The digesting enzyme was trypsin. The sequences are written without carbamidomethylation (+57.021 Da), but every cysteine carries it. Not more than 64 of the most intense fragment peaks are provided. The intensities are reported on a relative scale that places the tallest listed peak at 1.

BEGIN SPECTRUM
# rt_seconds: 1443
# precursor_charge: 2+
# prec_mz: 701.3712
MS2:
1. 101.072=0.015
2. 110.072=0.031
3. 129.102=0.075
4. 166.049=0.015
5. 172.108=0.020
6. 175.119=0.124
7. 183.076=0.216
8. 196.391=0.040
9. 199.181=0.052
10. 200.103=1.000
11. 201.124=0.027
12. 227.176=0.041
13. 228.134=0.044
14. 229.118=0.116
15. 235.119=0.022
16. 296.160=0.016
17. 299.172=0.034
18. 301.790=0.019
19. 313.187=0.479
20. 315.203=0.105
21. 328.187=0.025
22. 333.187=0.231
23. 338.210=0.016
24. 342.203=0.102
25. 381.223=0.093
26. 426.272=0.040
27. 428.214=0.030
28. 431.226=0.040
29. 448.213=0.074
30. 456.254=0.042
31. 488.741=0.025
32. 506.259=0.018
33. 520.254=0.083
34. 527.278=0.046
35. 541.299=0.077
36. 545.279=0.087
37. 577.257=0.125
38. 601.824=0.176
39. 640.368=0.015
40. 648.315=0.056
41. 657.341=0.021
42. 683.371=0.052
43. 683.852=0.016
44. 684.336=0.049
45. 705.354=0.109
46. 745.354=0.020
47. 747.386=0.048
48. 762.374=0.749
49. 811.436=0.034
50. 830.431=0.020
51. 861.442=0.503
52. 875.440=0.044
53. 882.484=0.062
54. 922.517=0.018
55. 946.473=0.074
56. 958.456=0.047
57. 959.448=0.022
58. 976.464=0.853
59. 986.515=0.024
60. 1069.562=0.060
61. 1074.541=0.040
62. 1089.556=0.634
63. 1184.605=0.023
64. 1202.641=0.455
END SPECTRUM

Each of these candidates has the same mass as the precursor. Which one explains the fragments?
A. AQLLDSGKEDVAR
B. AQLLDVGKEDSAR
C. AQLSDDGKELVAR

B, AQLLDVGKEDSAR. The b and y ion matches total 13 for A, 20 for B and 7 for C.

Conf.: 0.99
Ion assignments: Imm-Q at 101.07, a2 at 172.11, y1 at 175.12, b2-NH3 at 183.08, int LL-CO at 199.18, b2 at 200.10, int LD-CO at 201.12, int LL at 227.18, int LD at 229.12, b3-NH3 at 296.16, b3 at 313.19, int LDV at 328.19, y3 at 333.19, int LLD at 342.20, b4 at 426.27, y8^2 at 431.23, y4 at 448.21, y9^2 at 488.74, b5 at 541.30, y10^2 at 545.28, y5 at 577.26, y11^2 at 601.82, b6 at 640.37, y12-NH3^2 at 657.34, y6 at 705.35, y7-NH3 at 745.35, y7 at 762.37, y8 at 861.44, y9-H2O at 958.46, y9-NH3 at 959.45, y9 at 976.46, b10 at 1069.56, y10 at 1089.56, y11 at 1202.64